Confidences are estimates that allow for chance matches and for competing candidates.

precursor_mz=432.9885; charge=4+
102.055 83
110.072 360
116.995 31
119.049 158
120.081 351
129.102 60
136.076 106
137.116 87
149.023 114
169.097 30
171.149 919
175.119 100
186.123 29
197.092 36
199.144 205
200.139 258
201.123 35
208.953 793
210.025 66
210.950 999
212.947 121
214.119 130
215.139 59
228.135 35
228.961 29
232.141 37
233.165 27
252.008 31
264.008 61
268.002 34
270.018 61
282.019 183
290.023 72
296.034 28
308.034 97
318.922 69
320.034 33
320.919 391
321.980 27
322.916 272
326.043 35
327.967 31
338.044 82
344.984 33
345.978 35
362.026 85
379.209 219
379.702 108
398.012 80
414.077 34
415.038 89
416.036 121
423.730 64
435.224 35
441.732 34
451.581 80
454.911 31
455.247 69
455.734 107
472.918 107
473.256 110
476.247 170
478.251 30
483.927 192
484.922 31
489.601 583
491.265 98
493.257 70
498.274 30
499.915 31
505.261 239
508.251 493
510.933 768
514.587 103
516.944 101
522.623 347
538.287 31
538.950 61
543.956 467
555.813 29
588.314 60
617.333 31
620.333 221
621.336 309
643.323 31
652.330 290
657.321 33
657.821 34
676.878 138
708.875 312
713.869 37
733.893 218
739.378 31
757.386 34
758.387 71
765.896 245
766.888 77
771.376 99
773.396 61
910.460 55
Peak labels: 175.119 y1 +R, 232.141 y2 +G, 379.209 y3 +F, 508.251 y4 +E, 621.336 y5 +L, 758.387 y6 +H, 379.702 y6(2+), 652.330 y10(2+), 435.224 y10(3+), 708.875 y11(2+) +L, 472.918 y11(3+), 765.896 y12(2+) +N, 510.933 y12(3+), 543.956 y13(3+) +V, 199.144 b2 +VV, 620.333 y10-CH4SO(2+), 643.323 y10-H2O(2+), 676.878 y11-CH4SO(2+), 733.893 y12-CH4SO(2+), 757.386 y12-NH3(2+), 538.287 b5-NH3, 171.149 a2, 102.055 Imm-E, 110.072 Imm-H, 120.081 Imm-F, 473.256 y11(3+) M+1
First choice: VVNLERLM(ox)HLEFGR (confidence 99%)
Mods: oxidation on M8; Source protein: Collagen alpha-3(VI) chain (COL6A3, P12111); Protein positions: 1985-1998; Taxon: Homo sapiens; Observed mass: 1727.925 Da; Order not shown by the fragments: E5-M8

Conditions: Species sampled: Homo sapiens. Sample details: material: prostate tissue (FFPE radical prostatectomy); extract: whole cell protein extract, SAX fractionated; method: Super-SILAC spike-in reference, Q Exactive. enzyme=trypsin. Note that fragmentation was by HCD.